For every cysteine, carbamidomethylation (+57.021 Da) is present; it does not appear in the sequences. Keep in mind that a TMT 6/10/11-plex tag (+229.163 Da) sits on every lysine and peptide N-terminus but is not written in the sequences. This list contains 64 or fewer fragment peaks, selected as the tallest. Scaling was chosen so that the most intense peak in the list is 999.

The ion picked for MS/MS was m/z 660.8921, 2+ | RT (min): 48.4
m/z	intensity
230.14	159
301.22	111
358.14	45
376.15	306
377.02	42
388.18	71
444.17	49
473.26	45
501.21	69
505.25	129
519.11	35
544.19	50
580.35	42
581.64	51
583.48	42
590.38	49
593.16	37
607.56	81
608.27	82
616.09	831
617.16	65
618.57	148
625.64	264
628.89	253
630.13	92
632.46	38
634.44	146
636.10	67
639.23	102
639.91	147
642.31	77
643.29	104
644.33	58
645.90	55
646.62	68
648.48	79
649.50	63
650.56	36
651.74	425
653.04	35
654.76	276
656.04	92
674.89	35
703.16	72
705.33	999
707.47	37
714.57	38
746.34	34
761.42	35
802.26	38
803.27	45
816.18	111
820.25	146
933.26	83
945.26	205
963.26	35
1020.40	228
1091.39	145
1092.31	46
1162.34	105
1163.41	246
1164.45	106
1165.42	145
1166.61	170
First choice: ASLDSLEK
How sure: 99%
Other candidates: n/a
Modifications: only the fixed ones | Calculated mass: 1319.7702 Da | Bond coverage: 7 of 7 | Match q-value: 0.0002 | Protein: Methyltransferase-like protein 22 (Mettl22, Q8R1C6) | Order not fixed by the main ion series: none
Ion assignments:
* 301.22 = b1
* 358.14 = y1-H2O
* 376.15 = y1
* 377.02 = y1 iso1
* 388.18 = b2
* 473.26 = a3
* 501.21 = b3
* 505.25 = y2
* 616.09 = b4
* 617.16 = b4 iso1
* 651.74 = p-H2O++
* 703.16 = b5
* 705.33 = y4
* 802.26 = y5-H2O
* 803.27 = y5-NH3
* 816.18 = b6
* 820.25 = y5
* 933.26 = y6
* 945.26 = b7
* 1020.40 = y7

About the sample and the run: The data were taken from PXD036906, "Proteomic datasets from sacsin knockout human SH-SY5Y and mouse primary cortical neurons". Origin (species): Mus musculus. The peptides come from proteins digested with trypsin. Dissociation method: CID. Fragment tolerance: 0.5 m/z.